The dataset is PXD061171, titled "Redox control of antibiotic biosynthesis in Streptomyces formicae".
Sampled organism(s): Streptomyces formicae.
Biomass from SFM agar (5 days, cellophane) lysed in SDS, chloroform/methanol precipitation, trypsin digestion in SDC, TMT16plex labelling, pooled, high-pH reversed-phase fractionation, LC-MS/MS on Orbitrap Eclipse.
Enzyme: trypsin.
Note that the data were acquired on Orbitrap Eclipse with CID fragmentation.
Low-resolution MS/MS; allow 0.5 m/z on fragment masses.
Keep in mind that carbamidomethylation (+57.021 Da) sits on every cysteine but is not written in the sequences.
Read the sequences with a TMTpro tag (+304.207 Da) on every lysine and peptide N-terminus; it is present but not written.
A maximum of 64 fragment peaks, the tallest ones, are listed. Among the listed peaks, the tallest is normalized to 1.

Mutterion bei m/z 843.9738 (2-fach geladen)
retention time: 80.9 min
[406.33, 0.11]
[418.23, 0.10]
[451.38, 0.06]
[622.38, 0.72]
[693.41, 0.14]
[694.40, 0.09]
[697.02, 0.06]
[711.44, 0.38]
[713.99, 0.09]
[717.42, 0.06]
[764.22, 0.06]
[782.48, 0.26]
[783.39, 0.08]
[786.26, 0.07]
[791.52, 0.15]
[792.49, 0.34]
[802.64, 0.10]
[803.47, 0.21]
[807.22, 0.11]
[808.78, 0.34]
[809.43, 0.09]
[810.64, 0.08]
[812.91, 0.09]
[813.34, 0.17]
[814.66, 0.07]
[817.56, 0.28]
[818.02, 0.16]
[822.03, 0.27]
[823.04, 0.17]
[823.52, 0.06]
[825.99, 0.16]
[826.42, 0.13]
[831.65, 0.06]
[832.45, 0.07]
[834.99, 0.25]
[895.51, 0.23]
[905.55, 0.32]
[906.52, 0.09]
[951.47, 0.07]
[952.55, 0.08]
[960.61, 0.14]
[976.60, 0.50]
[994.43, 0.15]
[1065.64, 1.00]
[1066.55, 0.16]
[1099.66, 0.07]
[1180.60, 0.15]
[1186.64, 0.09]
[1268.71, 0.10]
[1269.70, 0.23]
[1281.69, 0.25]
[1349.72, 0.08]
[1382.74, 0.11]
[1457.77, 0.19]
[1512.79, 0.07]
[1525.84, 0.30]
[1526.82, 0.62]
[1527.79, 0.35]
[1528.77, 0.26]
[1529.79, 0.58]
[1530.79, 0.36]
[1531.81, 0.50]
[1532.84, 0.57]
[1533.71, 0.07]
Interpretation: TTDAVLAPLYYR - 99%
Modifications: only the fixed ones | Precursor error: +1.0 ppm | Share of listed intensity explained: 39% | Bond coverage: 10 of 11 | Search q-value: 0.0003 | Species: Streptomyces formicae
Peak annotations: 406.33 is b1 | 622.38 is b3 | 693.41 is b4 | 711.44 is y5 | 782.48 is y6 | 783.39 is y6+i | 792.49 is b5 | 834.99 is precursor-H2O^2 | 895.51 is y7 | 905.55 is b6 | 906.52 is b6+i | 976.60 is b7 | 1065.64 is y9 | 1066.55 is y9+i | 1180.60 is y10 | 1186.64 is b9 | 1281.69 is y11 | 1349.72 is b10 | 1512.79 is b11